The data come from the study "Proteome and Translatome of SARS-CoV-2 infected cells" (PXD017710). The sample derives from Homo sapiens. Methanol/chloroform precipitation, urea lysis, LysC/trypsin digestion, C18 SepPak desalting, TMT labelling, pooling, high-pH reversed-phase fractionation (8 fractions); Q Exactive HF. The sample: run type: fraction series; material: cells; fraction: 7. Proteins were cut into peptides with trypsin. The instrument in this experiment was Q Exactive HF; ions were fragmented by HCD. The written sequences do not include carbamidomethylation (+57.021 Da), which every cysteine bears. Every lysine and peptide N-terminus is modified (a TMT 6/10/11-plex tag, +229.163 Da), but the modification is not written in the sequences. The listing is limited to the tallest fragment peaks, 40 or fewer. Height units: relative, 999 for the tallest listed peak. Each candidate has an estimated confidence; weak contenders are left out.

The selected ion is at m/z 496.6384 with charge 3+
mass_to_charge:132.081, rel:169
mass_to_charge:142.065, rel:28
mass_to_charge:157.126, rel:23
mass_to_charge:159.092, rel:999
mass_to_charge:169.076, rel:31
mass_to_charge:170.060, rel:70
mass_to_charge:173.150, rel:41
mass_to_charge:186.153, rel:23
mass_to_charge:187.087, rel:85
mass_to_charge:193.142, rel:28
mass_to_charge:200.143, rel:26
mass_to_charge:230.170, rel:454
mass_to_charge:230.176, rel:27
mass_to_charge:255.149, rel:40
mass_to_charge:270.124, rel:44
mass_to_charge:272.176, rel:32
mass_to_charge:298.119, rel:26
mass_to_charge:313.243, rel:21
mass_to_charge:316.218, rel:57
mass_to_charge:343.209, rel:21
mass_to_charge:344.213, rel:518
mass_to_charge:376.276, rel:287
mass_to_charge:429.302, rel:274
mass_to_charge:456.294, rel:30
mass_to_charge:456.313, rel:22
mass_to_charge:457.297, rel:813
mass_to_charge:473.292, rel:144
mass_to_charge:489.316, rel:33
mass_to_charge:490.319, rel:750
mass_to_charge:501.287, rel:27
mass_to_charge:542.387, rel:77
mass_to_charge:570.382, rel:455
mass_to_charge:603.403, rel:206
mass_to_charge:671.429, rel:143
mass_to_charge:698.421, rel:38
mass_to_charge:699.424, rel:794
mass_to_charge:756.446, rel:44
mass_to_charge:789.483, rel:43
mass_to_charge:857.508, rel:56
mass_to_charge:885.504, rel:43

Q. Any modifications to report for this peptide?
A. Negative.

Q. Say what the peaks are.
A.
- 376.276: y1 +K
- 490.319: y2 +N
- 603.403: y3 +L
- 789.483: y4 +W
- 344.213: b1 +N
- 457.297: b2 +L
- 570.382: b3 +I
- 699.424: b4 +E
- 885.504: b5 +W
- 473.292: y2-NH3
- 316.218: a1
- 429.302: a2
- 542.387: a3
- 671.429: a4
- 857.508: a5
- 159.092: immonium W
- 230.170: whole tag

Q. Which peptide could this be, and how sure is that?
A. NLIEWLNK
How sure: 99%